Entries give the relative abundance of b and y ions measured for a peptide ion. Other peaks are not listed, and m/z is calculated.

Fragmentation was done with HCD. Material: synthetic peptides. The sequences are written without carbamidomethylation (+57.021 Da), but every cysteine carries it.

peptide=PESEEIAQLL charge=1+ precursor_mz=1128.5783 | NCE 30
227.103(220) = b2
314.135(240) = b3
443.177(260) = b4
572.220(999) = b5
685.304(529) = b6
756.341(270) = b7
884.400(270) = b8
997.484(120) = b9

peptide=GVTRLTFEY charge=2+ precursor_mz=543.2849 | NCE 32
157.097(40) = b2
182.081(819) = y1
311.124(60) = y2
414.246(150) = b4
527.330(70) = b5
628.378(400) = b6
775.446(549) = b7
828.425(50) = y6
904.489(999) = b8
929.473(260) = y7

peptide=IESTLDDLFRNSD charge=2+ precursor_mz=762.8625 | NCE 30
134.045(50) = y1
221.077(60) = y2
243.134(999) = b2
330.166(200) = b3
335.120(20) = y3
431.214(110) = b4
491.221(320) = y4
544.298(20) = b5
547.759(20) = y9 2+
638.289(370) = y5
659.325(30) = b6
751.373(340) = y6
774.352(30) = b7
866.400(420) = y7
981.427(849) = y8
1034.504(20) = b9
1094.511(350) = y9
1190.605(60) = b10
1195.559(230) = y10
1282.591(829) = y11
1411.634(140) = y12

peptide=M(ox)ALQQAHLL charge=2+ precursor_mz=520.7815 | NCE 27
132.102(50) = y1
219.080(959) = b2
245.186(160) = y2
332.164(799) = b3
355.203(50) = y6 2+
382.245(340) = y3
398.692(430) = b7 2+
411.745(110) = y7 2+
453.282(330) = y4
455.234(170) = b8 2+
460.222(120) = b4
581.341(460) = y5
588.281(50) = b5
659.318(120) = b6
709.399(889) = y6
796.377(150) = b7
822.483(999) = y7
893.520(330) = y8
909.461(20) = b8